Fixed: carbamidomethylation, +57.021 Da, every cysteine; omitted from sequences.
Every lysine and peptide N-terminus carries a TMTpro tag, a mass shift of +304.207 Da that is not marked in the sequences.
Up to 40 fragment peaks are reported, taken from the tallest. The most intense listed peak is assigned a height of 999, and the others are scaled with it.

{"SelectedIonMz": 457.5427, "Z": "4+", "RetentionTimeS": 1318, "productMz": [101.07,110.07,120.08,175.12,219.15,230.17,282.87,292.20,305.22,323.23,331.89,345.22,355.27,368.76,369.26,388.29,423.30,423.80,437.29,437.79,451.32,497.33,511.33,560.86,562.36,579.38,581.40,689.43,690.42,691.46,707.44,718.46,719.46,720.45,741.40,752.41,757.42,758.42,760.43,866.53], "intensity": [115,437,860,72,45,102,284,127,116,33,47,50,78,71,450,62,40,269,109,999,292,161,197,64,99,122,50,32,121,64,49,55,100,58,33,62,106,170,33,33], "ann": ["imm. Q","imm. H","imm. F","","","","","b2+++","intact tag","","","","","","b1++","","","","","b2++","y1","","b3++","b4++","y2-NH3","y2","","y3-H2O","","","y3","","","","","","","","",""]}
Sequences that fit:
1) KHFVQQK (0.99)
Molecular formula: C66[13C]21H142N16[15N]6O19 | Precursor mass error: +3.8 ppm | Intensity explained: 63% | Source protein: Phosphatidylinositol 5-phosphate 4-kinase type-2 gamma (Pip4k2c, Q91XU3) | Residues: 31-37 | Organism: Mus musculus | Neutral mass: 1826.142 Da | Order taken from the database: none

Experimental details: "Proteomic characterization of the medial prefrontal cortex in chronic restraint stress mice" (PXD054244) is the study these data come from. The sample is from Mus musculus. The sample: material: medial prefrontal cortex. Protease for the digest: trypsin. For these measurements the instrument was Orbitrap Fusion Lumos.